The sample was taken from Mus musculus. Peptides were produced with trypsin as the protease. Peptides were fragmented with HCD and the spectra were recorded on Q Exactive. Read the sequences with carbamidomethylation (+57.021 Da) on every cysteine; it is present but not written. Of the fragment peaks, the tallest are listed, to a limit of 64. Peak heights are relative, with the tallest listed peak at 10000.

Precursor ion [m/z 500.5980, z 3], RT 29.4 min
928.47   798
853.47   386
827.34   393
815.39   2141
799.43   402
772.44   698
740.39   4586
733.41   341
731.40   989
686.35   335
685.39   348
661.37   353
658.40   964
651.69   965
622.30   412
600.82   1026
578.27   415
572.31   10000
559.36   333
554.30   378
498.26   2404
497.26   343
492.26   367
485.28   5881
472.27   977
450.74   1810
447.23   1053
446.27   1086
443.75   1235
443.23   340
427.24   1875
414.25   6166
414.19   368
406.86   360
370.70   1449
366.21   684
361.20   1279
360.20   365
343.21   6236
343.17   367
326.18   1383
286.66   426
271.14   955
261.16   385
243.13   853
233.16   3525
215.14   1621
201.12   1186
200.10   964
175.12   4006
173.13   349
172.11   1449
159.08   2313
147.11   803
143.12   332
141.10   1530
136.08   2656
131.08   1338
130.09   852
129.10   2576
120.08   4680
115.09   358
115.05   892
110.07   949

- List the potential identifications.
  LEK[+114.0429]SEGGLSAAPAR, 0.99

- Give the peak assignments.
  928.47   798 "b8"
853.47   386 "none"
827.34   393 "none"
815.39   2141 "b7"
799.43   402 "y9"
772.44   698 "none"
740.39   4586 "none"
733.41   341 "none"
731.40   989 "none"
686.35   335 "none"
685.39   348 "none"
661.37   353 "none"
658.40   964 "none"
651.69   965 "none"
622.30   412 "none"
600.82   1026 "none"
578.27   415 "none"
572.31   10000 "none"
559.36   333 "none"
554.30   378 "none"
498.26   2404 "none"
497.26   343 "none"
492.26   367 "none"
485.28   5881 "y5"
472.27   977 "none"
450.74   1810 "none"
447.23   1053 "none"
446.27   1086 "none"
443.75   1235 "none"
443.23   340 "none"
427.24   1875 "none"
414.25   6166 "y4"
414.19   368 "none"
406.86   360 "none"
370.70   1449 "none"
366.21   684 "none"
361.20   1279 "none"
360.20   365 "none"
343.21   6236 "y3"
343.17   367 "none"
326.18   1383 "y3-NH3"
286.66   426 "none"
271.14   955 "none"
261.16   385 "none"
243.13   853 "b2"
233.16   3525 "none"
215.14   1621 "a2"
201.12   1186 "LS internal"
200.10   964 "none"
175.12   4006 "y1"
173.13   349 "LS-CO internal"
172.11   1449 "y3^2+"
159.08   2313 "SA internal"
147.11   803 "none"
143.12   332 "none"
141.10   1530 "none"
136.08   2656 "none"
131.08   1338 "SA-CO internal"
130.09   852 "none"
129.10   2576 "none"
120.08   4680 "none"
115.09   358 "none"
115.05   892 "GG internal"
110.07   949 "none"

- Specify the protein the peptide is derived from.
  AP-3 complex subunit sigma-2 (Ap3s2, Q8BSZ2), residues 147 to 160.

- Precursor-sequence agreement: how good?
  Calculated m/z 500.5986 implies an error of -1.2 ppm.